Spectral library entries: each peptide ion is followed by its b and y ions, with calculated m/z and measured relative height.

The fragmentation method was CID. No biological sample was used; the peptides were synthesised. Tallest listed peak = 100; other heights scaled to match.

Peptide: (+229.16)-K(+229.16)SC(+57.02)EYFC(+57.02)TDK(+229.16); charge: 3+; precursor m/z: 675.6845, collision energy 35
1438.618 : 3 <y9>
1273.665 : 4 <b6>
1191.555 : 3 <y7>
1126.597 : 5 <b5>
1062.513 : 14 <y6>
963.533 : 5 <b4>
899.449 : 27 <y5>
834.491 : 16 <b3>
825.389 : 100 <b9²⁺>
767.875 : 11 <b8²⁺>
752.381 : 36 <y4>
717.352 : 41 <b7²⁺>
637.336 : 58 <b6²⁺>
596.281 : 4 <y7²⁺>
592.350 : 30 <y3>
587.428 : 7 <b1>
563.802 : 60 <b5²⁺>
531.760 : 5 <y6²⁺>
491.303 : 23 <y2>
482.270 : 52 <b4²⁺>
417.749 : 7 <b3²⁺>
376.276 : 60 <y1>
337.734 : 2 <b2²⁺>
294.218 : 2 <b1²⁺>

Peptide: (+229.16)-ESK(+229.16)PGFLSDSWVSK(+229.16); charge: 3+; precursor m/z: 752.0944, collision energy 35
1451.773 : 5 <y11>
1419.788 : 1 <b9>
1150.631 : 3 <y8>
1104.645 : 1 <b6>
1037.547 : 9 <y7>
950.514 : 6 <y6>
948.535 : 9 <y13²⁺>
940.004 : 7 <b13²⁺>
905.019 : 2 <y12²⁺>
896.488 : 19 <b12²⁺>
846.953 : 19 <b11²⁺>
835.488 : 33 <y5>
803.503 : 6 <b3>
753.914 : 4 <b10²⁺>
726.390 : 3 <y11²⁺>
710.398 : 100 <b9²⁺>
652.884 : 10 <b8²⁺>
609.368 : 12 <b7²⁺>
562.376 : 19 <y3>
552.826 : 16 <b6²⁺>
479.292 : 3 <b5²⁺>
463.308 : 24 <y2>
446.245 : 2 <b2>
402.255 : 6 <b3²⁺>
376.276 : 6 <y1>
359.213 : 3 <b1>

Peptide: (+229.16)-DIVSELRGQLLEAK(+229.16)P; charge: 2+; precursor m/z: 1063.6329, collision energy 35
1782.069 : 2 <y14>
1668.985 : 2 <y13>
1653.937 : 4 <b13>
1582.900 : 8 <b12>
1569.916 : 2 <y12>
1482.884 : 1 <y11>
1453.858 : 5 <b11>
1353.842 : 4 <y10>
1340.774 : 4 <b10>
1227.689 : 2 <b9>
1099.631 : 1 <b8>
1084.656 : 4 <y8>
1042.609 : 10 <b7>
1027.635 : 5 <y7>
1006.101 : 100 <b14²⁺>
899.576 : 3 <y6>
891.538 : 54 <y14²⁺>
886.508 : 4 <b6>
834.996 : 6 <y13²⁺>
827.472 : 3 <b13²⁺>
791.954 : 2 <b12²⁺>
786.492 : 2 <y5>
785.462 : 5 <y12²⁺>
773.424 : 5 <b5>
741.946 : 3 <y11²⁺>
727.432 : 1 <b11²⁺>
677.424 : 5 <y10²⁺>
673.408 : 4 <y4>
644.382 : 2 <b4>
557.350 : 11 <b3>
544.366 : 6 <y3>
521.808 : 2 <b7²⁺>
473.328 : 3 <y2>
458.281 : 3 <b2>
345.197 : 7 <b1>

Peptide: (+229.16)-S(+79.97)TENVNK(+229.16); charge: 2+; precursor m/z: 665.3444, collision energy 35
954.413 : 32 <b6>
933.520 : 100 <y6>
840.370 : 34 <b5>
832.473 : 33 <y5>
741.302 : 36 <b4>
703.430 : 78 <y4>
627.259 : 91 <b3>
589.387 : 67 <y3>
498.216 : 17 <b2>
490.319 : 73 <y2>
467.264 : 16 <y6²⁺>
416.740 : 21 <y5²⁺>
397.169 : 47 <b1>
376.276 : 83 <y1>
352.219 : 15 <y4²⁺>

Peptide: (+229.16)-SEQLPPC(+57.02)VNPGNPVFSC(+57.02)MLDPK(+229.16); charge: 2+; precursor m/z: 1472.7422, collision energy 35
1952.974 : 4 <b16>
1903.961 : 4 <y15>
1865.942 : 8 <b15>
1804.892 : 21 <y14>
1718.873 : 14 <b14>
1690.849 : 61 <y13>
1619.805 : 1 <b13>
1593.797 : 7 <y12>
1536.775 : 7 <y11>
1522.752 : 36 <b12>
1422.732 : 53 <y10>
1408.709 : 65 <b11>
1351.688 : 2 <b10>
1325.679 : 3 <y9>
1314.645 : 6 <y21²⁺>
1254.635 : 78 <b9>
1250.123 : 2 <y20²⁺>
1226.611 : 17 <y8>
1186.094 : 6 <y19²⁺>
1140.592 : 30 <b8>
1129.552 : 41 <y18²⁺>
1081.026 : 3 <y17²⁺>
1079.543 : 12 <y7>
1041.524 : 10 <b7>
1032.499 : 2 <y16²⁺>
992.511 : 6 <y6>
952.484 : 1 <y15²⁺>
902.950 : 1 <y14²⁺>
845.928 : 1 <y13²⁺>
832.480 : 5 <y5>
784.440 : 5 <b5>
701.440 : 1 <y4>
687.387 : 64 <b4>
588.355 : 4 <y3>
574.303 : 31 <b3>
473.328 : 100 <y2>
446.245 : 6 <b2>

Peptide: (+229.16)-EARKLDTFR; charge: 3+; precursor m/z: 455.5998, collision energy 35
1043.605 : 4 <b7>
827.530 : 2 <b5>
779.441 : 4 <y6>
651.346 : 5 <y5>
595.840 : 29 <b8²⁺>
586.351 : 17 <b3>
522.306 : 100 <b7²⁺>
503.793 : 7 <y8²⁺>
430.250 : 1 <b2>
423.235 : 5 <y3>
414.269 : 2 <b5²⁺>
390.224 : 1 <y6²⁺>
359.213 : 6 <b1>
357.727 : 2 <b4²⁺>
322.187 : 6 <y2>
293.679 : 6 <b3²⁺>
175.119 : 13 <y1>

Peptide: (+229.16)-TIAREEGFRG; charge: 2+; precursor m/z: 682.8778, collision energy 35
929.525 : 53 <b6>
800.483 : 33 <b5>
694.315 : 7 <y6>
671.440 : 13 <b4>
645.362 : 100 <b9²⁺>
567.311 : 13 <b8²⁺>
565.273 : 40 <y5>
515.339 : 7 <b3>
465.266 : 7 <b6²⁺>
444.302 : 7 <b2>
436.230 : 67 <y4>
400.745 : 7 <b5²⁺>

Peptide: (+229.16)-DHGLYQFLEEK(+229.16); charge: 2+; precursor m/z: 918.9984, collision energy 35
1492.800 : 78 <y10>
1461.721 : 47 <b10>
1355.741 : 69 <y9>
1332.679 : 46 <b9>
1298.719 : 30 <y8>
1203.636 : 35 <b8>
1185.635 : 100 <y7>
1090.552 : 39 <b7>
1022.572 : 50 <y6>
943.484 : 52 <b6>
894.513 : 77 <y5>
815.425 : 58 <b5>
747.445 : 76 <y4>
746.904 : 32 <y10²⁺>
731.364 : 6 <b10²⁺>
678.374 : 5 <y9²⁺>
666.843 : 3 <b9²⁺>
652.362 : 65 <b4>
649.863 : 2 <y8²⁺>
634.361 : 57 <y3>
602.322 : 14 <b8²⁺>
593.321 : 2 <y7²⁺>
545.780 : 4 <b7²⁺>
539.278 : 44 <b3>
511.790 : 3 <y6²⁺>
505.318 : 56 <y2>
482.256 : 28 <b2>
472.245 : 4 <b6²⁺>
447.760 : 2 <y5²⁺>
376.276 : 71 <y1>
345.197 : 79 <b1>

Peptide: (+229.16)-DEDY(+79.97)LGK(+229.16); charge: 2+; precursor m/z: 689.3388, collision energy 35
1033.480 : 4 <y6>
1002.402 : 15 <b6>
945.380 : 11 <b5>
904.438 : 23 <y5>
832.296 : 11 <b4>
789.411 : 71 <y4>
589.267 : 100 <b3>
546.381 : 11 <y3>
517.244 : 2 <y6²⁺>
474.240 : 22 <b2>
433.297 : 22 <y2>
376.276 : 27 <y1>
345.197 : 47 <b1>

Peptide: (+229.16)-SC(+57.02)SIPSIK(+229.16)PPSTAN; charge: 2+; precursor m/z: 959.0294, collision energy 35
1600.857 : 1 <y13>
1440.826 : 3 <y12>
1353.794 : 3 <y11>
1331.776 : 91 <b8>
1240.710 : 84 <y10>
1143.657 : 3 <y9>
1056.625 : 3 <y8>
974.518 : 17 <b7>
943.541 : 19 <y7>
893.003 : 50 <b13²⁺>
861.434 : 10 <b6>
857.484 : 28 <b12²⁺>
806.960 : 18 <b11²⁺>
800.932 : 1 <y13²⁺>
774.402 : 2 <b5>
714.918 : 7 <b9²⁺>
677.349 : 100 <b4>
666.391 : 72 <b8²⁺>
620.859 : 2 <y10²⁺>
586.283 : 65 <y6>
564.265 : 43 <b3>
528.816 : 8 <y8²⁺>
489.230 : 3 <y5>
477.233 : 10 <b2>
472.274 : 4 <y7²⁺>
317.202 : 5 <b1>

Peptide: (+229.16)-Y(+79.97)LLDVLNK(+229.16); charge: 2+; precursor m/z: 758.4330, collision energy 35
1140.590 : 12 <b7>
1043.666 : 14 <y7>
1026.547 : 21 <b6>
930.582 : 16 <y6>
913.463 : 25 <b5>
817.498 : 22 <y5>
814.395 : 100 <b4>
702.471 : 86 <y4>
699.368 : 20 <b3>
603.403 : 33 <y3>
586.284 : 16 <b2>
490.319 : 26 <y2>
473.200 : 24 <b1>
376.276 : 20 <y1>

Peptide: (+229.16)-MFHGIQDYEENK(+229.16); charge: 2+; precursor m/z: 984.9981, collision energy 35
1608.786 : 14 <y11>
1593.720 : 8 <b11>
1479.678 : 12 <b10>
1461.717 : 22 <y10>
1350.635 : 11 <b9>
1324.658 : 58 <y9>
1267.637 : 11 <y8>
1221.592 : 5 <b8>
1154.553 : 22 <y7>
1058.529 : 77 <b7>
1026.494 : 14 <y6>
943.502 : 18 <b6>
911.467 : 100 <y5>
815.444 : 27 <b5>
804.896 : 11 <y11²⁺>
748.404 : 12 <y4>
740.342 : 2 <b10²⁺>
731.362 : 10 <y10²⁺>
702.359 : 25 <b4>
675.821 : 2 <b9²⁺>
662.833 : 1 <y9²⁺>
645.338 : 27 <b3>
634.322 : 1 <y8²⁺>
619.361 : 19 <y3>
529.768 : 2 <b7²⁺>
508.279 : 28 <b2>
490.319 : 15 <y2>
472.255 : 5 <b6²⁺>
376.276 : 14 <y1>
361.211 : 18 <b1>

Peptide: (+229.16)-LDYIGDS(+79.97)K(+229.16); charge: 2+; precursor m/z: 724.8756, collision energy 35
1106.497 : 9 <y7>
1073.475 : 15 <b7>
991.470 : 47 <y6>
906.477 : 85 <b6>
828.407 : 13 <y5>
791.450 : 11 <b5>
734.429 : 28 <b4>
715.323 : 100 <y4>
658.301 : 14 <y3>
621.345 : 34 <b3>
553.752 : 5 <y7²⁺>
543.274 : 41 <y2>
496.239 : 3 <y6²⁺>
458.281 : 96 <b2>
414.707 : 13 <y5²⁺>
376.276 : 79 <y1>
358.165 : 3 <y4²⁺>
343.254 : 20 <b1>

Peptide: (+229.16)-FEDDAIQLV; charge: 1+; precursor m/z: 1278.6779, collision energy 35
1161.599 : 100 <b8>
1048.515 : 94 <b7>
920.456 : 73 <b6>
902.447 : 2 <y8>
807.372 : 46 <b5>
736.335 : 66 <b4>
621.308 : 25 <b3>
506.281 : 6 <b2>
377.239 : 1 <b1>